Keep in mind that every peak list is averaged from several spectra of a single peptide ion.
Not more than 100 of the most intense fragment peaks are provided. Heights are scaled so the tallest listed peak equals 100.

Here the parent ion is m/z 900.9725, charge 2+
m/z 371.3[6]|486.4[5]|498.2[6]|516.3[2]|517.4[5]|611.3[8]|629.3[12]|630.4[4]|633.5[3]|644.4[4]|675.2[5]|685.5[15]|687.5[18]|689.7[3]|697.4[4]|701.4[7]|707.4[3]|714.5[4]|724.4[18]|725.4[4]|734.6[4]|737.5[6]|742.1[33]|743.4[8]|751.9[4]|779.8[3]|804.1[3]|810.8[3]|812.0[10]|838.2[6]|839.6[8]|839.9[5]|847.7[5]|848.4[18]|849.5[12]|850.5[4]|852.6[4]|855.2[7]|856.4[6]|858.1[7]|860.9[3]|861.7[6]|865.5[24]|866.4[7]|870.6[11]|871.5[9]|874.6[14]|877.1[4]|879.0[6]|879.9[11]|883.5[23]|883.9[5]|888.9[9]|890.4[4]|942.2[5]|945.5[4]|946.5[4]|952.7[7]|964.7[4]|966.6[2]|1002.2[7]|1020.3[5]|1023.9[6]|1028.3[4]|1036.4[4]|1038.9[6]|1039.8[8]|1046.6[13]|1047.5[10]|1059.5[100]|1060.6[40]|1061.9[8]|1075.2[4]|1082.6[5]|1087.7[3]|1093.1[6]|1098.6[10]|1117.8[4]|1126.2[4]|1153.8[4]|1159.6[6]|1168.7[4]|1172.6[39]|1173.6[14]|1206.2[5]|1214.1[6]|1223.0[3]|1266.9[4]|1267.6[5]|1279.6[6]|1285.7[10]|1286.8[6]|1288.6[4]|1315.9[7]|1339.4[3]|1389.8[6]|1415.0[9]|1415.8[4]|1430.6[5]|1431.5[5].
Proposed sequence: SDAIEILPISEFDPVR
Est. probability: 99%
Modified residues: none; Elemental formula: C81H129N19O27; Calculated mass: 1799.9305 Da; Intensity explained: 36%; Source protein: Probable uroporphyrinogen-III C-methyltransferase (SPCC1739.06c, O74468); Residues: 60-75; Organism: Schizosaccharomyces pombe
Labelled peaks:
- y3, 371.3
- y4, 486.4
- b5-H2O, 498.2
- b5, 516.3
- b6-H2O, 611.3
- b6, 629.3
- b6+i, 630.4
- b7-H2O, 724.4
- y15-H2O^2, 848.4
- y8-NH3, 945.5
- y9, 1059.5
- y9+i, 1060.6
- b11, 1168.7
- y10, 1172.6
- y10+i, 1173.6
- y11-H2O, 1267.6
- y11, 1285.7
- y11+i, 1286.8
- b13, 1430.6
- b13+i, 1431.5

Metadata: Organism: Schizosaccharomyces pombe. These are CID spectra. Expect fragment mass errors of up to 0.5 m/z.